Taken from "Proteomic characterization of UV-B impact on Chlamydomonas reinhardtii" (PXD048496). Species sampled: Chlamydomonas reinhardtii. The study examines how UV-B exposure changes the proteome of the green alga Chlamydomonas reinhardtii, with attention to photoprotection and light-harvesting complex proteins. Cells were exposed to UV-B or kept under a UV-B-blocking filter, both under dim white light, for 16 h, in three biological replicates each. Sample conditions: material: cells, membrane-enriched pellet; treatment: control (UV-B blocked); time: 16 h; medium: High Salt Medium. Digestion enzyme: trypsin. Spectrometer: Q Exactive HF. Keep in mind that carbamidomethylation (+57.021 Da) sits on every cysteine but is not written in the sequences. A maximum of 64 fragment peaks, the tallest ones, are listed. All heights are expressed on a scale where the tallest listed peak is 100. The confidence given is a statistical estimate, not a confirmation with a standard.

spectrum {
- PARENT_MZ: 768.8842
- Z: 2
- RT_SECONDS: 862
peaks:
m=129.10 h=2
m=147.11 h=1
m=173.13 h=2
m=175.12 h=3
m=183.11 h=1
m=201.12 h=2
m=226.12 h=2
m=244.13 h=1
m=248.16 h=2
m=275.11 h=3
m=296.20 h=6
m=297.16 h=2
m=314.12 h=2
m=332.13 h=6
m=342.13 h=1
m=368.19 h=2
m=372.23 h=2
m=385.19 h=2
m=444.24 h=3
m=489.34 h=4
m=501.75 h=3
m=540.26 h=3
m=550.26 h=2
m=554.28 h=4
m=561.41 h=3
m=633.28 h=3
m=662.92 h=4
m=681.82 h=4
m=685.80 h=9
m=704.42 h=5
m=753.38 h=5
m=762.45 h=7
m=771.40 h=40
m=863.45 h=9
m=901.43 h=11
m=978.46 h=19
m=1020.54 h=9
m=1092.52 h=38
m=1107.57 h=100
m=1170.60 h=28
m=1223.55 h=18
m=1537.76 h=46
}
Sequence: VTIMNDGDSDKLTK
Confidence in the match: 99%
Elemental formula: C63H109N17O25S | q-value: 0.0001 | Neutral mass: 1535.754 Da
Ions assigned: 147.11 y1; 248.16 y2; 489.34 y4; 863.45 y8; 978.46 y9; 1092.52 y10; 1223.55 y11; 201.12 b2; 129.10 y1-H2O; 183.11 b2-H2O; 296.20 b3-H2O; 173.13 a2